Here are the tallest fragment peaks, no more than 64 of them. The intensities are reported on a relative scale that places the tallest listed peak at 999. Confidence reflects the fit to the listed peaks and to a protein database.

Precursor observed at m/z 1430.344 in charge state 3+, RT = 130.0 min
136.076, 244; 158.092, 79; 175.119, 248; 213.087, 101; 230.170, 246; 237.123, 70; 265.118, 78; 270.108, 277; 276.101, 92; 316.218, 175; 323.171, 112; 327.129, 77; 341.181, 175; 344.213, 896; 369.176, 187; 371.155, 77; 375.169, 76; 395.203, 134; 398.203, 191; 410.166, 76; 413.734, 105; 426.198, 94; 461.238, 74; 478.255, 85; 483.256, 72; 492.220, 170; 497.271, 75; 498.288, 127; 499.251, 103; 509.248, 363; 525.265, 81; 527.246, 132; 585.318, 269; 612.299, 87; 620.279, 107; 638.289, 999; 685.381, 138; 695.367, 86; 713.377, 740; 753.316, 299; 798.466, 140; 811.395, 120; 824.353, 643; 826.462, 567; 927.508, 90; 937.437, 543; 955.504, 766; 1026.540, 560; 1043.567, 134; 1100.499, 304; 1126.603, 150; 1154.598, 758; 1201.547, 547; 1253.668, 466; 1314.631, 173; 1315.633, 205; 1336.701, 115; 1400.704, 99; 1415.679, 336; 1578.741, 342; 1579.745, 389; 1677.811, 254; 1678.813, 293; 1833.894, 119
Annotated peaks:
175.119	y1 +R
395.203	y3 +GY
509.248	y4 +N
638.289	y5 +E
753.316	y6 +D
824.353	y7 +A
937.437	y8 +I
1100.499	y9 +Y
1201.547	y10 +T
1314.631	y11 +I
1415.679	y12 +T
1578.741	y13 +Y
1677.811	y14 +V
1833.894	y16 +GV
344.213	b1 +[TMT6plex]-N
498.288	b3 +PG
585.318	b4 +S
713.377	b5 +Q
826.462	b6 +I
955.504	b7 +E
1026.540	b8 +A
1154.598	b9 +Q
1253.668	b10 +V
1400.704	b11 +M[Oxidation]
158.092	y1-NH3
492.220	y4-NH3
620.279	y5-H2O
695.367	b5-H2O
1336.701	b11-CH4SO
316.218	a1
685.381	a5
798.466	a6
927.508	a7
1126.603	a9
213.087	int. PD
237.123	int. YT-CO
265.118	int. YT
270.108	int. GPD
276.101	int. M[Oxidation]Q
327.129	int. GPDG
369.176	int. PDGV
371.155	int. TGPD
375.169	int. QVM[Oxidation]
483.256	int. PGSQI
612.299	int. PGSQIE
136.076	Y immonium
230.170	cleaved tag
1315.633	y11 iso1
1579.745	y13 iso1
1678.813	y14 iso1
Candidate sequences:
1. [TMT6plex]-NPGSQIEAQVM[Oxidation]QGSYSYTGPDGVVYTITYIADENGYR - 99%
Mods: a TMT 6/10/11-plex tag on the N-terminus and oxidation on M11 | Elemental formula: C185[13C]4H283N46[15N]O65S | Intensity explained: 90% | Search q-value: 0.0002 | Measured neutral mass: 4288.010 Da | Order not shown by the fragments: P2-G3, Q12-D21, G22-V23, G35-Y36

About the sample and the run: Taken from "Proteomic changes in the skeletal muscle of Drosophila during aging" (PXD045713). Derived from Drosophila melanogaster. Sample conditions: run type: fraction series; strain: w1118; material: thorax (skeletal muscle), male; mixed conditions: age 1 week and 8 weeks; fraction: 12. Digestion enzyme: trypsin. MS instrument: Orbitrap Fusion | fragmentation: HCD.